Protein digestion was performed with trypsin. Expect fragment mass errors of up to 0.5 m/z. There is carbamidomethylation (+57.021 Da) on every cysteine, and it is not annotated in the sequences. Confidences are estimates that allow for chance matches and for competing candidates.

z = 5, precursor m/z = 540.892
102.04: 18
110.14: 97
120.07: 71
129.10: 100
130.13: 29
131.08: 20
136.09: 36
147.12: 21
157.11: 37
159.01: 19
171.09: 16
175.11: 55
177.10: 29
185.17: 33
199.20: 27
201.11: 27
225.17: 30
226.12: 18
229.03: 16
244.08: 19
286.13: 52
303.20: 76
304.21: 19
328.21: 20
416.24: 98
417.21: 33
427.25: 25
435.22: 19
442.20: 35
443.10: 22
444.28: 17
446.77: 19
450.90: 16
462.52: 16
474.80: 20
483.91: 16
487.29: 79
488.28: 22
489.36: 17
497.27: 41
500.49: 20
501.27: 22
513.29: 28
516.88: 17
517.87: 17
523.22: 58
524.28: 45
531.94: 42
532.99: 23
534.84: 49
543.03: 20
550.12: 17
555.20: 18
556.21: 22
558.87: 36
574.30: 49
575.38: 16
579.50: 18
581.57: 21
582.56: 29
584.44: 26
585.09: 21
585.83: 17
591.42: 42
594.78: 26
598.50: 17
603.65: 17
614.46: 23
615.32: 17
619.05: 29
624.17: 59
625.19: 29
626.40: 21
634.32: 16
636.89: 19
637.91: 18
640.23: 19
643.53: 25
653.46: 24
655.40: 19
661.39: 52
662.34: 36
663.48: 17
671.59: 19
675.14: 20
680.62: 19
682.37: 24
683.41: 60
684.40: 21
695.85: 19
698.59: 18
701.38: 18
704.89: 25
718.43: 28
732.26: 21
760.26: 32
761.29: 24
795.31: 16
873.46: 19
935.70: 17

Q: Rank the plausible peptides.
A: HSFCEVLKDAKKPMVVLGSSALQR [confident]

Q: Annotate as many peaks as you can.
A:
- y3, 416.24
- immonium H, 110.14
- y4, 487.29
- y2, 303.20
- immonium F, 120.07
- b16 3+, 624.17
- y1, 175.11
- y6, 661.39
- y5, 574.30
- y1-H2O, 157.11
- b9 2+, 558.87
- y3 M+1, 417.21
- b6, 760.26
- b2, 225.17
- y7, 718.43
- y4 M+1, 488.28
- b8 2+, 501.27
- b7, 873.46
- y7-NH3, 701.38
- b16 2+, 935.70
- y5 M+1, 575.38